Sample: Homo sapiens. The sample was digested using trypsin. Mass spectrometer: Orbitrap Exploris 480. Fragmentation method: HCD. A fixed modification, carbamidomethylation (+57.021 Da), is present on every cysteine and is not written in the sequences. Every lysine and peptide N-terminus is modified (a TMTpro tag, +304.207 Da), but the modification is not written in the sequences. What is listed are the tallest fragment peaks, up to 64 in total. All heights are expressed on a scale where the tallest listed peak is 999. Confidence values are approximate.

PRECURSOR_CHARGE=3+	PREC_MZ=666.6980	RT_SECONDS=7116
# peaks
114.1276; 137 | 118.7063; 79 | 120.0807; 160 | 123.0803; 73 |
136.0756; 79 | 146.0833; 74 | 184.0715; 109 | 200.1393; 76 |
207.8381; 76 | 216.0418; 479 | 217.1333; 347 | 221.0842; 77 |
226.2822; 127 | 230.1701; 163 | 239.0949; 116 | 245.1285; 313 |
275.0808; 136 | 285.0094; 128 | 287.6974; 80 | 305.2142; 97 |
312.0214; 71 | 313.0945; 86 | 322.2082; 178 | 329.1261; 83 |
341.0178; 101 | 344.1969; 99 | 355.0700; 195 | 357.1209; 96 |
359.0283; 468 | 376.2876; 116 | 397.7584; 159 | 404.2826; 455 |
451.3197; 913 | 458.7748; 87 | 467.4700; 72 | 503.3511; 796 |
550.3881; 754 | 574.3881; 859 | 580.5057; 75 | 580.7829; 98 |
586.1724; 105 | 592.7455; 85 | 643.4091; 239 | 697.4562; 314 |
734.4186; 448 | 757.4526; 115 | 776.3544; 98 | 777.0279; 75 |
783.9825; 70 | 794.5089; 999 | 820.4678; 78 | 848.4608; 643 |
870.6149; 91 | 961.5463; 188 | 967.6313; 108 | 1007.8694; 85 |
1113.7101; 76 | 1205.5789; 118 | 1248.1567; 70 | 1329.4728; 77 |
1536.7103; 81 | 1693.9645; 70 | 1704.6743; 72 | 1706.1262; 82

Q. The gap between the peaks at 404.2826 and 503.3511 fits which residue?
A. gap=99.0685; residue=valine (V); residue mass=99.0684

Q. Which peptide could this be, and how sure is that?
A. VVACNLY[+79.9663]PFVK
Est. probability: 99%

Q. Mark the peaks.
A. 120.0807 (imm(F)) | 136.0756 (imm(Y)) | 216.0418 (imm(Y(ph))) | 217.1333 (int. PF-CO) | 245.1285 (int. PF) | 275.0808 (int. CN) | 305.2142 (tag ion) | 329.1261 (int. LY[+79.9663]-CO) | 344.1969 (int. PFV) | 357.1209 (int. LY[+79.9663]) | 376.2876 (a1) | 397.7584 (y4^2) | 404.2826 (b1) | 451.3197 (y1) | 503.3511 (b2) | 550.3881 (y2) | 574.3881 (b3) | 697.4562 (y3) | 734.4186 (b4) | 794.5089 (y4) | 820.4678 (a5) | 848.4608 (b5) | 961.5463 (b6)

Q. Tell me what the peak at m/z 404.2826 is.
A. The identity of the m/z 404.2826 peak is b1: the first residue (V), charge 1+.

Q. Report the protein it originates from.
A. Bifunctional purine biosynthesis protein ATIC (ATIC, P31939), residues 98 to 108.

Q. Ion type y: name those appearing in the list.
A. y1, y2, y3 and y4.

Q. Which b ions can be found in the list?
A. b1, b2, b3, b4, b5 and b6.